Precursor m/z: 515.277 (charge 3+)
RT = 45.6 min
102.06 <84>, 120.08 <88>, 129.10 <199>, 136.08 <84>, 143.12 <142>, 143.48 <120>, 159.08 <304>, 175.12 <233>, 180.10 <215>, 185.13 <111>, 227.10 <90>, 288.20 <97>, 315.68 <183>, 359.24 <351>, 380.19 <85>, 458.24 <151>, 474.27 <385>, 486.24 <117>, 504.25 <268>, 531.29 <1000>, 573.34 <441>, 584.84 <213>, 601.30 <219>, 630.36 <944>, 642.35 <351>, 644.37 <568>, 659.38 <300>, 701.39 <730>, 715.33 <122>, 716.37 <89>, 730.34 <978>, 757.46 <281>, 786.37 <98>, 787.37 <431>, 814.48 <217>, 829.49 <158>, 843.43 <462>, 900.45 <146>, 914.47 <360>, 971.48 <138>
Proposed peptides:
#1 KLM(ox)DPELAVD(cam)ALR (favoured)
#2 KLM(ox)DPE(cam)LAVDALR (outside chance)
Observed mass: 1542.809 Da
Annotation for the first candidate: 102.06 -> immonium E; 175.12 -> y1+; 185.13 -> int. LA; 227.10 -> int. PE; 288.20 -> y2+; 315.68 -> y5++; 359.24 -> y3+; 486.24 -> b4-H2O+; 504.25 -> b4+; 531.29 -> y4+; 601.30 -> b5+; 630.36 -> y5+; 701.39 -> y6+; 730.34 -> b6+; 814.48 -> y7+; 843.43 -> b7+; 914.47 -> b8+

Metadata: Organism(s): Caenorhabditis elegans. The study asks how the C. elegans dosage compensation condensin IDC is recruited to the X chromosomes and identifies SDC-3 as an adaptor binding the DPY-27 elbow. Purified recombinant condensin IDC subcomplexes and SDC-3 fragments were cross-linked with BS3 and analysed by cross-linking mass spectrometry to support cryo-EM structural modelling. Experimental condition: treatment: BS3 cross-linking; dose: 0.5 mM BS3; extract: in-gel trypsin digest of cross-linked bands. The proteins had been digested by trypsin. The data come from Orbitrap Ascend.